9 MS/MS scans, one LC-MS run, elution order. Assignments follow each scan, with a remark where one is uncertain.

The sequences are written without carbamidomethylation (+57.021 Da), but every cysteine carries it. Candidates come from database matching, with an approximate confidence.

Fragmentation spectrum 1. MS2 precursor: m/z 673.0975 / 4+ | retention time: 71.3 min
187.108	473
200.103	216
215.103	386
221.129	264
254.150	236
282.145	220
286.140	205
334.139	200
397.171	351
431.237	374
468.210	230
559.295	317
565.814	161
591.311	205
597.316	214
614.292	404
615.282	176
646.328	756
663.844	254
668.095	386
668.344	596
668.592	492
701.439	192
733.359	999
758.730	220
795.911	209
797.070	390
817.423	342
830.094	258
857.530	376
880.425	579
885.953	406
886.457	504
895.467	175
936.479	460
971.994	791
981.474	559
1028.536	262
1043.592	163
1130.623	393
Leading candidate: QAVDAFIATHVRPNSVTFSSQQQR picked at isotope +2
Confidence: 99%
Formula: C116H183N37O37; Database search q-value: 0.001; Organism: Escherichia coli
Assignments: 733.359 (y6), 971.994 (y17++), 646.328 (y5), 668.344 (precursor-NH3++++), 880.425 (y7), 981.474 (y8), 886.457 (y15++ isotope), 668.592 (precursor-NH3++++ isotope), 187.108 (int(SV)), 936.479 (y16++), 885.953 (y15++), 614.292 (b6-H2O), 797.070 (y21+++), 215.103 (int(VD)), 668.095 (precursor-H2O++++), 431.237 (y3), 397.171 (b4-NH3), 817.423 (y14++), 559.295 (y4), 1028.536 (y18++), 830.094 (y22+++), 468.210 (b5-NH3), 758.730 (y20+++), 282.145 (b3-NH3), 200.103 (b2), 795.911 (b15-NH3++), 286.140 (int(AVD)), 334.139 (int(DAF)), 615.282 (b6-NH3), 895.467 (b17-H2O++)

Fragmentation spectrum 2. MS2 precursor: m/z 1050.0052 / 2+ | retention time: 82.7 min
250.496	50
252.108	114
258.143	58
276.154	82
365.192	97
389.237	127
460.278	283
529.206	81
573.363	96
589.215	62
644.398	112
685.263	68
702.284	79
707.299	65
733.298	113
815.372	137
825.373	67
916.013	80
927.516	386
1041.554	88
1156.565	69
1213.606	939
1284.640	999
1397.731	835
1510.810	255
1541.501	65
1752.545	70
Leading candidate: GAQN[Deamidated]GCIIAGDNPDAALALEK
Confidence: 98%
Formula: C87H143N25O33S; Organism: Escherichia coli
Assignments: 1284.640 (y13), 1213.606 (y12), 1397.731 (y14), 927.516 (y9), 460.278 (y4), 1510.810 (y15), 815.372 (b8), 389.237 (y3), 644.398 (y6), 573.363 (y5), 1041.554 (y10), 276.154 (y2), 702.284 (b7), 1156.565 (y11), 685.263 (b7-NH3), 589.215 (b6), 258.143 (y2-H2O)

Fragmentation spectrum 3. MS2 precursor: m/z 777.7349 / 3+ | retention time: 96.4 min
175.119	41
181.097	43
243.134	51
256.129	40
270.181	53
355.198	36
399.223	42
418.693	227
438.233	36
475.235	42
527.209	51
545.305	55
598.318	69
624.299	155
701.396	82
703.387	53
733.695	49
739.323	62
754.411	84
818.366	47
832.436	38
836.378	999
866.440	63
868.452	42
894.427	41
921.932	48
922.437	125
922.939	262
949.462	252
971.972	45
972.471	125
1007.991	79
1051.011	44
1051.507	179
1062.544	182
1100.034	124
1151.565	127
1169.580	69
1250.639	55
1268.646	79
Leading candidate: GVLEQAGVNVDSVILPDGEQYK picked at isotope +1
Confidence: 99%
Formula: C102H164N26O36; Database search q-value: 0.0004; Organism: Escherichia coli
Assignments: 836.378 (y7), 949.462 (y8), 418.693 (y7++), 1062.544 (y9), 624.299 (y5), 1151.565 (b12-H2O), 754.411 (b8), 1268.646 (b13), 598.318 (b6), 1169.580 (b12), 739.323 (y6), 1250.639 (b13-H2O), 270.181 (b3), 243.134 (int(LE)), 527.209 (int(PDGEQ)), 818.366 (y7-H2O), 399.223 (b4), 868.452 (b9), 475.235 (y8++), 438.233 (y3)

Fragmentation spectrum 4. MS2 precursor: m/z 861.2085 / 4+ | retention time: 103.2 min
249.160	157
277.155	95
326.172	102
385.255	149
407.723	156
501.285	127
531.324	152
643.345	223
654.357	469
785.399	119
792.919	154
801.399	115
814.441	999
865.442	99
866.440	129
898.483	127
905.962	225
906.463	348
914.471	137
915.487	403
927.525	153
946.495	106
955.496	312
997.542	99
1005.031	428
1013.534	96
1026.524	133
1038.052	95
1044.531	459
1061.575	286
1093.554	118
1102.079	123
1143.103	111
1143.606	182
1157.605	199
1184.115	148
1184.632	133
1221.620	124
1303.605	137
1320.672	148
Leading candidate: SRETLNLLKEN[Deamidated]GVEPEVVLYLETPADAATLR
Confidence: 85%
Formula: C151H249N39O52; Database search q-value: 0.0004; Organism: Escherichia coli
Assignments: 814.441 (b7), 1044.531 (y10), 1005.031 (b18++), 915.487 (y9), 906.463 (b16++ isotope), 955.496 (b17++), 1061.575 (b19++), 905.962 (b16++), 1157.605 (y11), 1143.606 (b20++ isotope), 249.160 (int(LY-CO)), 407.723 (b7++), 792.919 (b14++), 927.525 (b8), 531.324 (y5), 1320.672 (y12), 1026.524 (y10-H2O), 1143.103 (b20++), 946.495 (b17-H2O++), 326.172 (int(VEP)), 277.155 (int(LY))

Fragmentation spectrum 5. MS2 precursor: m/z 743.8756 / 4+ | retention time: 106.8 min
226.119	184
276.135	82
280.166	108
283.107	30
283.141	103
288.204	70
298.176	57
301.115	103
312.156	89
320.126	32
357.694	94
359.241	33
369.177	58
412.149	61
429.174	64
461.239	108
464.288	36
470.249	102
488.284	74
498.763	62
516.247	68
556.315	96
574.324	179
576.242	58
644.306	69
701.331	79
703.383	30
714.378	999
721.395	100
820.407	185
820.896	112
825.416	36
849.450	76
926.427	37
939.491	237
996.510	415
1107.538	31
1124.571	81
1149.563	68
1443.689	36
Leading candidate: AIPTVYLFQN[Deamidated]GQPVDGFQGPQPEEAIR
Confidence: 80%
Assignments: 714.378 (y6), 996.510 (y9), 939.491 (y8), 820.407 (y15++), 226.119 (int(QP)), 574.324 (int(PTVYL)), 280.166 (int(PTV-H2O)), 461.239 (y8-H2O++), 283.141 (int(GQP)), 301.115 (int(QN[Deamidated]G)), 470.249 (y8++), 721.395 (int(PTVYLF)), 357.694 (y6++), 312.156 (int(PVD)), 276.135 (int(FQ)), 1124.571 (y10), 488.284 (y4), 288.204 (y2), 644.306 (int(PVDGFQ)), 516.247 (int(PVDGF)), 429.174 (int(QN[Deamidated]GQ)), 498.763 (y9++), 369.177 (int(PVDG)), 298.176 (int(PTV)), 464.288 (b5-H2O), 1443.689 (y13), 825.416 (y7-NH3), 359.241 (y3), 320.126 (int(DGF)), 1107.538 (y10-NH3)

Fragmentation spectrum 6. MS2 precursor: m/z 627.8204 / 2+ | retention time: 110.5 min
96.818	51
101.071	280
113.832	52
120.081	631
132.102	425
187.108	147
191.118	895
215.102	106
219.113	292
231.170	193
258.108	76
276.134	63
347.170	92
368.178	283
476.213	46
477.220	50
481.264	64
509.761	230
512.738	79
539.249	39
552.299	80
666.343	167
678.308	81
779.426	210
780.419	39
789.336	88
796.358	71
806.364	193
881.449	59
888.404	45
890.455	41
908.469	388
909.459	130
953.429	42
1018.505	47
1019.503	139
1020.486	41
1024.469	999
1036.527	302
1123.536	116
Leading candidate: AFQELNAIDVL plus a sodium ion in place of a proton (+21.982 Da), site not determined
Confidence: 90%
Organism: Escherichia coli
Assignments: 1024.469 (b9), 191.118 (a2), 120.081 (immonium F), 132.102 (y1), 908.469 (y8), 1036.527 (y9), 219.113 (b2), 368.178 (y3), 101.071 (immonium Q), 779.426 (y7), 231.170 (y2), 666.343 (y6), 1019.503 (y9-NH3), 1123.536 (b10), 347.170 (b3), 552.299 (y5), 258.108 (int(QE)), 481.264 (y4), 276.134 (int(FQ)), 476.213 (b4), 890.455 (y8-H2O)

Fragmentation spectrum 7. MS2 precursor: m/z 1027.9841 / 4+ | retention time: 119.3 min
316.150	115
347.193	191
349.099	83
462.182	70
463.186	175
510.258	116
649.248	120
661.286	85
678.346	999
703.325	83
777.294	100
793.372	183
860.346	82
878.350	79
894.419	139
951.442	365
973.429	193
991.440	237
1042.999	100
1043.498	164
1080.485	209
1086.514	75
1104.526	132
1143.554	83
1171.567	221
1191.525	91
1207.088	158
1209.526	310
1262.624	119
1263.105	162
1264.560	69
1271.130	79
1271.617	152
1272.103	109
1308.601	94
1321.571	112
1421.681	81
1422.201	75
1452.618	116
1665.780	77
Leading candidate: SDLM[Oxidation]GEQTILCGMLQAGSLLCFDKLVEEGTDPAYAEK picked at isotope +3
Confidence: 90%
Close rivals: SDLM[Oxidation]GEQTILCGMLQ[Deamidated]AGSLLCFDKLVEEGTDPAYAEK picked at isotope +2 (prob. 5%)
The 1 Da shift has two readings: isotope or deamidation.
Formula: C175H281N43O62S4; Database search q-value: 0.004; Organism: Escherichia coli
Assignments under the best match: 678.346 (y6), 951.442 (y9), 1209.526 (y11), 991.440 (b9), 1171.567 (y21++), 1080.485 (y10), 973.429 (b9-H2O), 347.193 (y3), 793.372 (y7), 463.186 (b4), 1043.498 (y18++ isotope), 1207.088 (y22++), 894.419 (y8), 1104.526 (b10), 649.248 (b6), 510.258 (y4), 1452.618 (b13), 316.150 (b3), 1321.571 (b12), 1042.999 (y18++), 1308.601 (y12), 1191.525 (y11-H2O), 349.099 (int(CGM)), 860.346 (b8-H2O), 1421.681 (y13), 878.350 (b8), 1086.514 (b10-H2O), 462.182 (int(LCGM)), 1264.560 (b11)

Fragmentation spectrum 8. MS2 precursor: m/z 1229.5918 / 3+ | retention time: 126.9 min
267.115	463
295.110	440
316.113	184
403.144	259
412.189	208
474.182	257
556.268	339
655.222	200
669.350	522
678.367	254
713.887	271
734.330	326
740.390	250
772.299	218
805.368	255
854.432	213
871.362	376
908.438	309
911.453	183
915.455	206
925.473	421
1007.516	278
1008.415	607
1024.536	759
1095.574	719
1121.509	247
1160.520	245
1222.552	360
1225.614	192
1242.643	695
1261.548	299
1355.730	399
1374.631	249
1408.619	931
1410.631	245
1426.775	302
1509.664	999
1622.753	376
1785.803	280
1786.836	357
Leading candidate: LGGAQEIANAVAFLASDEAAYITGETLHVN[Deamidated]GGMYMV picked at isotope +2
Confidence: 90%
Formula: C162H250N40O54S2; Organism: Escherichia coli
Assignments: 1509.664 (y14), 1408.619 (y13), 1024.536 (b11), 1095.574 (b12), 1242.643 (b13), 1008.415 (y9), 669.350 (b7), 267.115 (int(MY-CO)), 295.110 (int(MY)), 925.473 (b10), 1355.730 (b14), 871.362 (y8), 1622.753 (y15), 1222.552 (y11), 556.268 (b6), 908.438 (b10-NH3), 1426.775 (b15), 1785.803 (y16), 1007.516 (b11-NH3), 403.144 (int(ASDE)), 740.390 (b8), 1121.509 (y10), 772.299 (y7), 854.432 (b9), 412.189 (y3), 1225.614 (b13-NH3), 316.113 (int(DEA))

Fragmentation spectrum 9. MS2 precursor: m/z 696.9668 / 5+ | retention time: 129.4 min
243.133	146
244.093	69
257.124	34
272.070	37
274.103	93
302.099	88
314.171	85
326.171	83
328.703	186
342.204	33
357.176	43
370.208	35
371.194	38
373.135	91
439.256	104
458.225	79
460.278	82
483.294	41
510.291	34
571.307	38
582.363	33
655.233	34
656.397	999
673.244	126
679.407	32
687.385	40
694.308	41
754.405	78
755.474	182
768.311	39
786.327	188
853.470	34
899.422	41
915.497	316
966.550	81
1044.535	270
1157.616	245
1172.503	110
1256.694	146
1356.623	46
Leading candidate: GDEAGDQLLSDALALEAAGAQLLVLECVPVELAK picked at isotope +2
Confidence: 90%
Formula: C151H252N38O53S; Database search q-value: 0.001; Organism: Escherichia coli
Assignments: 656.397 (y6), 915.497 (y8), 1044.535 (y9), 1157.616 (y10), 786.327 (b8), 328.703 (y6++), 755.474 (y7), 1256.694 (y11), 243.133 (int(LE)), 673.244 (b7), 1172.503 (b12), 439.256 (int(PVEL)), 274.103 (a3), 373.135 (b4), 302.099 (b3), 314.171 (int(ALE)), 326.171 (int(PVE)), 460.278 (y4), 244.093 (int(DQ)), 1356.623 (b14), 357.176 (int(DQL)), 899.422 (b9), 768.311 (b8-H2O), 371.194 (int(DALA)), 370.208 (int(GAQL)), 510.291 (int(PVELA)), 257.124 (int(GAQ)), 655.233 (b7-H2O), 342.204 (int(VLE))

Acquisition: The sample derives from Escherichia coli. Benchmark for protein-based stable isotope probing (Protein-SIP) algorithms. Escherichia coli was grown to near-complete labeling on M9 glucose in which 1% or 10% of the glucose was single-carbon (13C2) or fully labeled (13C1-6) 13C glucose, in triplicate cultures. Labeled cells were then mixed with unlabeled cells at fixed ratios (50% to 99% unlabeled) to test quantification of partial labeling. The sample: strain: K-12; material: cell pellet; medium: M9 minimal medium with glucose. Cleavage enzyme: trypsin. Tandem mass spectra were obtained on Q Exactive Plus by means of HCD fragmentation.